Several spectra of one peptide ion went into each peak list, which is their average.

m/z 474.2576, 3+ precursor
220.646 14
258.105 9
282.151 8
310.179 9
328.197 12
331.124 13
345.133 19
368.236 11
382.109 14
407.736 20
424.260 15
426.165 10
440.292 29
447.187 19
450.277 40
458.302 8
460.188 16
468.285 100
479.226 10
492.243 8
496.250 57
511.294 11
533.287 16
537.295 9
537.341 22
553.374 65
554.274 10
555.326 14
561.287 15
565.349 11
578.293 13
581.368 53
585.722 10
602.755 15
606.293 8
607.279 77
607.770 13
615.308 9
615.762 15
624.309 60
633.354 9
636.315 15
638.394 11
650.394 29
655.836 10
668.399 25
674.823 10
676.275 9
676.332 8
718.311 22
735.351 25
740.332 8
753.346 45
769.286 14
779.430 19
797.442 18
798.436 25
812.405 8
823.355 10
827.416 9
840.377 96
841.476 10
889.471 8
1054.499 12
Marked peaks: 496.250 -> y3, 624.309 -> y4, 753.346 -> y5, 840.377 -> y6, 1054.499 -> y8, 468.285 -> b4, 581.368 -> b5, 668.399 -> b6, 797.442 -> b7, 479.226 -> y3-NH3, 606.293 -> y4-H2O, 607.279 -> y4-NH3, 823.355 -> y6-NH3, 450.277 -> b4-H2O, 650.394 -> b6-H2O, 779.430 -> b7-H2O, 440.292 -> a4, 553.374 -> a5, 258.105 -> internal EQ, 345.133 -> internal SEQ
Assignment: IRPTLSEQWYK (99%)
PTMs: none | Theoretical neutral mass: 1419.7510 Da | Explained intensity: 58% | Order not shown by the fragments: I1-P3, W9-K11

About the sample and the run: Sample: Zea mays. Ions fragmented via CID.